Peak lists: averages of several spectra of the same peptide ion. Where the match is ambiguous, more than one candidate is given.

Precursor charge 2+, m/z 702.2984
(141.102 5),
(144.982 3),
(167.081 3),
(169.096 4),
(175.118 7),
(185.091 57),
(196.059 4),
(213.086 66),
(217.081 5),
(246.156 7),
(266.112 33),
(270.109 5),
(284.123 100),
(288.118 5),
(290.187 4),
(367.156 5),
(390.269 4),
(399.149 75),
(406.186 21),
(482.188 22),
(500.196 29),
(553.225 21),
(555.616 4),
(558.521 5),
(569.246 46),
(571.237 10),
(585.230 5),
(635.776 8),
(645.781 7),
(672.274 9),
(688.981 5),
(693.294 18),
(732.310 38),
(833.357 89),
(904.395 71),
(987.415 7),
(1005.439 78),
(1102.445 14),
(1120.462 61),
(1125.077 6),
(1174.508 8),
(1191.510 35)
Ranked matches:
  DPADTATYYC(cam)AR - 99%
Modifications: carbamidomethylation on C10 | Chemical formula: C59H86N16O22S | Share of listed intensity explained: 93% | Order not shown by the fragments: D1-P2
Explained peaks:
- PA-CO internal, 141.10
- PA internal, 169.10
- y1, 175.12
- a2, 185.09
- b2, 213.09
- DT internal, 217.08
- y2, 246.16
- b3-H2O, 266.11
- ADT-H2O internal, 270.11
- b3, 284.12
- ADT internal, 288.12
- b4, 399.15
- y3, 406.19
- b5-H2O, 482.19
- b5, 500.20
- b6-H2O, 553.23
- y4, 569.25
- b6, 571.24
- y11-H2O++, 635.78
- b7, 672.27
- prec-H2O++, 693.29
- y5, 732.31
- y6, 833.36
- y7, 904.40
- y8, 1005.44
- y9-H2O, 1102.45
- y9, 1120.46
- y10, 1191.51

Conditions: Fragmentation was carried out by HCD.